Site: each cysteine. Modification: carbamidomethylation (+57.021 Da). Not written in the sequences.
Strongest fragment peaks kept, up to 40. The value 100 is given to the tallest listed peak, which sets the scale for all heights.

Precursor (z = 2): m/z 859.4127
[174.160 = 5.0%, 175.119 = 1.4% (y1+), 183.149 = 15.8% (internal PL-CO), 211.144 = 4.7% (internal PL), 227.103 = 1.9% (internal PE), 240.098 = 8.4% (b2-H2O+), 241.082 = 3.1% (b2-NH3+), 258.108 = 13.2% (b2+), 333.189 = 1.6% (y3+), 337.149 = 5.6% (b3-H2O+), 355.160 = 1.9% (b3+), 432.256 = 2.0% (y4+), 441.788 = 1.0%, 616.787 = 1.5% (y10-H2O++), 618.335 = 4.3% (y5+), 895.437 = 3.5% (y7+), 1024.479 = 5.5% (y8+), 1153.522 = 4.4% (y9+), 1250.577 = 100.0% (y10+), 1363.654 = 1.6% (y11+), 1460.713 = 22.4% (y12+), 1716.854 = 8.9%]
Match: EQPLPEENYWVSAR
Confidence: firm, 99%
Close rivals: none in contention
Calculated mass: 1716.8107 Da
Matched intensity: 93%
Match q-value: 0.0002
Protein match: Valine--tRNA ligase (glp-4, Q9U1Q4)
Protein positions: 525-538
Measured neutral mass: 1716.811 Da
Order taken from the database: E1-Q2, N8-Y9, S12-A13

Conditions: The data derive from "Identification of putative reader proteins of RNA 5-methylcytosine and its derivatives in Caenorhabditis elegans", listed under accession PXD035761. Sampled organism(s): Caenorhabditis elegans. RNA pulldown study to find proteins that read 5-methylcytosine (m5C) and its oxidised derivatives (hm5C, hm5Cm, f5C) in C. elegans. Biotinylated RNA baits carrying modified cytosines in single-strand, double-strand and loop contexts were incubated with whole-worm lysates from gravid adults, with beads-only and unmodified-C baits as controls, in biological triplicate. Conditions of this sample: material: whole worm lysate, RNA bait pulldown; time: gravid adult; medium: NGM plates with E. coli HB101. Peptides were generated by digestion with trypsin. Mass spectrometer: Q Exactive. The software merged each recognised isotope cluster into one peak at charge 1.